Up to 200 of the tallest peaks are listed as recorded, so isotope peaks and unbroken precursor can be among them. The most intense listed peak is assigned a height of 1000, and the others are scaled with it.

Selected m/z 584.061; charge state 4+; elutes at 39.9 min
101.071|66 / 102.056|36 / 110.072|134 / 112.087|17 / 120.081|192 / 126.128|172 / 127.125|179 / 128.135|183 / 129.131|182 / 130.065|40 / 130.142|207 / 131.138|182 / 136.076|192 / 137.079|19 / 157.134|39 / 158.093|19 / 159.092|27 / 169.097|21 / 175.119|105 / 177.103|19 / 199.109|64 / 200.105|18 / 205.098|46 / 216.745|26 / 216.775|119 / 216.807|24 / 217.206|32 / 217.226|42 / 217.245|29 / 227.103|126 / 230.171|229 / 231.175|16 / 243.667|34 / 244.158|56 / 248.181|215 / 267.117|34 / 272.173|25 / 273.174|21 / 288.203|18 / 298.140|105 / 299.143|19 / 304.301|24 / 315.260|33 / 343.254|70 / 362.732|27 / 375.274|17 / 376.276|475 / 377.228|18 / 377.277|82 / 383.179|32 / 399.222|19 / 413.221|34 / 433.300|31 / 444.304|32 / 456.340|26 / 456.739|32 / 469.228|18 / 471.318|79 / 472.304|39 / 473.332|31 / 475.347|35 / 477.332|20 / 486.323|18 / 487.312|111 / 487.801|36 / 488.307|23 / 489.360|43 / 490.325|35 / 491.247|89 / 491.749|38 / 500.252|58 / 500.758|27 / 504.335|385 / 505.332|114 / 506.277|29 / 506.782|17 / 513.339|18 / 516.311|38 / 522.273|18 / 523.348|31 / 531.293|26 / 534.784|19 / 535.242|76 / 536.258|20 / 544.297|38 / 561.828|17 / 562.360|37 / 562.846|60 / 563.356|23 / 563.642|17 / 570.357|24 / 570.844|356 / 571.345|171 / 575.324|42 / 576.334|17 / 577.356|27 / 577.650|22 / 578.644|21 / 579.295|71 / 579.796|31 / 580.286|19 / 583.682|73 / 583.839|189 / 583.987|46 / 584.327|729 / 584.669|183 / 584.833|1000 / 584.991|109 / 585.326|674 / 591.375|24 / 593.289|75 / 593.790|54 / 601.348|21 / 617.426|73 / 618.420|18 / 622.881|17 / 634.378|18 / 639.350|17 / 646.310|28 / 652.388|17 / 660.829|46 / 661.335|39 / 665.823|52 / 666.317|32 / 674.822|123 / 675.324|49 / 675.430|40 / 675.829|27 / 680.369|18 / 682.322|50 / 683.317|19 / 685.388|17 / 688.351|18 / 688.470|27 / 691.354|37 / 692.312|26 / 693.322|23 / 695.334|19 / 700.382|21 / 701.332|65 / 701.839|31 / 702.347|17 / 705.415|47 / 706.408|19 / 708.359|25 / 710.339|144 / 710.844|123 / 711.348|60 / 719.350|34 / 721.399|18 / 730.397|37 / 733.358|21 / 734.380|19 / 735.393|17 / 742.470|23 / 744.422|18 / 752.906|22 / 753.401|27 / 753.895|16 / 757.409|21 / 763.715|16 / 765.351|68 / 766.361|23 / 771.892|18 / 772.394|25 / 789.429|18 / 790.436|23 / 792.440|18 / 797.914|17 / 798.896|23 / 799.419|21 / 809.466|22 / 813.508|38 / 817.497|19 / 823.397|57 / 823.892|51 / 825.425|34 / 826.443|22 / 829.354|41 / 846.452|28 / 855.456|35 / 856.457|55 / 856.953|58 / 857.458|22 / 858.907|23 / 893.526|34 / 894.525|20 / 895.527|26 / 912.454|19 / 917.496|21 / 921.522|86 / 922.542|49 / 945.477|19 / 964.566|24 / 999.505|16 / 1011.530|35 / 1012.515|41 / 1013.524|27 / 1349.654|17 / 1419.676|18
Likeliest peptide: (tmt)-ELESHSSWYAPEALQK(tmt), 98%
Elemental formula: C100[13C]8H163N23[15N]2O32
Theoretical neutral mass: 2332.2105 Da
Intensity explained: 36%
Bond coverage: 13 of 15
Residues the ladder does not order: E1-L2, S4-H5
Fragment assignments:
| m/z | ion |
|---|---|
| 376.276 | y1 |
| 504.335 | y2 |
| 617.426 | y3 |
| 688.470 | y4 |
| 817.497 | y5 |
| 472.304 | b2 |
| 601.348 | b3 |
| 825.425 | b5 |
| 413.221 | b5++ |
| 912.454 | b6 |
| 456.739 | b6++ |
| 999.505 | b7 |
| 500.252 | b7++ |
| 593.289 | b8++ |
| 674.822 | b9++ |
| 1419.676 | b10 |
| 710.339 | b10++ |
| 823.397 | b12++ |
| 858.907 | b13++ |
| 486.323 | y2-H2O |
| 487.312 | y2-NH3 |
| 244.158 | y2-NH3++ |
| 491.247 | b7-H2O++ |
| 665.823 | b9-H2O++ |
| 701.332 | b10-H2O++ |
| 444.304 | a2 |
| 298.140 | internal APE |
| 101.071 | imm Q |
| 102.056 | imm E |
| 110.072 | imm H |
| 136.076 | imm Y |
| 159.092 | imm W |
| 230.171 | tag ion |
| 126.128 | reporter |
| 127.125 | reporter |
| 128.135 | reporter |
| 129.131 | reporter |
| 130.142 | reporter |
| 131.138 | reporter |
| 137.079 | imm Y 13C |
| 231.175 | tag ion 13C |
| 299.143 | internal APE 13C |
| 377.277 | y1 13C |
| 491.749 | b7-H2O++ 13C |
| 500.758 | b7++ 13C |
| 593.790 | b8++ 13C |
| 675.324 | b9++ 13C |
| 675.829 | b9++ 13C2 |
| 701.839 | b10-H2O++ 13C |
| 710.844 | b10++ 13C |
| 711.348 | b10++ 13C2 |
| 823.892 | b12++ 13C |

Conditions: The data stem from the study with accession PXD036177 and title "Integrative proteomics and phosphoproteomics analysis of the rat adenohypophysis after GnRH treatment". Source species: Rattus norvegicus. Recorded for this sample: material: adenohypophysis; multiplexed conditions: negative control and GnRH (gonadorelin) treated. The protease here was trypsin. Peptides were fragmented with HCD and the spectra were recorded on Q Exactive HF.